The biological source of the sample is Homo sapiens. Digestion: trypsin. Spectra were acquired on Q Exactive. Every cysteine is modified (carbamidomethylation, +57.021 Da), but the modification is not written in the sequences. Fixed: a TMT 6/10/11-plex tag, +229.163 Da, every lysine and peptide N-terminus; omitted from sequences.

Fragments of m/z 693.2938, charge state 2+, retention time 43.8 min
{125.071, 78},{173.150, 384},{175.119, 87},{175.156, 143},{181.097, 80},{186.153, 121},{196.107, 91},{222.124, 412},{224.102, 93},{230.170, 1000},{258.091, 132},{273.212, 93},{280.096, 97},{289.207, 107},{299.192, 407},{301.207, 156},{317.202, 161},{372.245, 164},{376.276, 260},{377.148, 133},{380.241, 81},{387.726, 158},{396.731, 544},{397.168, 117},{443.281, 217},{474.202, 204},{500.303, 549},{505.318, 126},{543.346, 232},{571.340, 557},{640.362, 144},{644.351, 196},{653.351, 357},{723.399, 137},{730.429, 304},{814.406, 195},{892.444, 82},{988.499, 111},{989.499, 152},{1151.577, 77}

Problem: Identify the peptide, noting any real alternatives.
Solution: AAAGACT(ph)PPCT 99%

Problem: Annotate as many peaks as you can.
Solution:
230.170: tag ion
571.340: b5
500.303: b4
543.346: a5
443.281: b3
474.202: y4
814.406: b7-H3PO4
372.245: b2
301.207: b1
377.148: y3
280.096: y2
273.212: a1

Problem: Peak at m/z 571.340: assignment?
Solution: The identity of the m/z 571.340 peak is b5: the first 5 residues (AAAGA), charge 1+.

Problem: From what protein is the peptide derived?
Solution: Isoform 2 of 28S rRNA (cytosine-C(5))-methyltransferase (NSUN5, Q96P11-2), residues 456 to 466.

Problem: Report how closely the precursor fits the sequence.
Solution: The theoretical value, m/z 693.2932, yields a relative error of +0.8 ppm.

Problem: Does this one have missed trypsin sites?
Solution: None were missed.